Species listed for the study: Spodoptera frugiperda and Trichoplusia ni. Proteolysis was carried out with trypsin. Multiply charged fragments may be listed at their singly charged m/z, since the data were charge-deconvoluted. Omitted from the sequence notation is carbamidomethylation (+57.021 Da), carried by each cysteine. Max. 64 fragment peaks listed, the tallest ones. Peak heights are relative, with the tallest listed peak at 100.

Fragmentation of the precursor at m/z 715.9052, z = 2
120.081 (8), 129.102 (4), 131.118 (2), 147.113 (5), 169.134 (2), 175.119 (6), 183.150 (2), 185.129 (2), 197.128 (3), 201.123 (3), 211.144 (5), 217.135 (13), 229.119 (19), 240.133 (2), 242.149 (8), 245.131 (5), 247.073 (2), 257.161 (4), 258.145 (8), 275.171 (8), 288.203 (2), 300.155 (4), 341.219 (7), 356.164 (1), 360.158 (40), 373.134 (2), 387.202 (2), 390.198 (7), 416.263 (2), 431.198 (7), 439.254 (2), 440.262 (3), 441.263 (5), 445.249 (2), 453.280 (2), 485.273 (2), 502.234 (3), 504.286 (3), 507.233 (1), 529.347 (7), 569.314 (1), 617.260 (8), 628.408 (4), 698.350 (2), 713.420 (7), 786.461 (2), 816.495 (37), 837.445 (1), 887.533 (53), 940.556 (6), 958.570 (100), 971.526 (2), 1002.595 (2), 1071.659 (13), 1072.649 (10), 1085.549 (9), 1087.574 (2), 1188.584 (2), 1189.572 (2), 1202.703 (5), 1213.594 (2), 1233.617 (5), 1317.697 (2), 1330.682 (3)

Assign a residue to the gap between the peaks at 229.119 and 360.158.
A difference of 131.039 is observed; it matches methionine (M), residue mass 131.040.

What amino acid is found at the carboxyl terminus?
R, arginine.

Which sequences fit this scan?
1. IDMIAATSVLQIR, near certain

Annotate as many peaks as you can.
| m/z | ion |
|---|---|
| 175.119 | y1 |
| 185.129 | internal IA |
| 201.123 | a2 |
| 217.135 | internal MI-CO |
| 229.119 | b2 |
| 242.149 | internal LQ |
| 245.131 | internal MI |
| 247.073 | internal DM |
| 288.203 | y2 |
| 341.219 | internal VLQ |
| 360.158 | b3 |
| 416.263 | y3 |
| 431.198 | internal DMIA |
| 529.347 | y4 |
| 628.408 | y5 |
| 698.350 | b7-H2O |
| 816.495 | y7 |
| 887.533 | y8 |
| 940.556 | y9-H2O |
| 958.570 | y9 |
| 1071.659 | y10 |
| 1202.703 | y11 |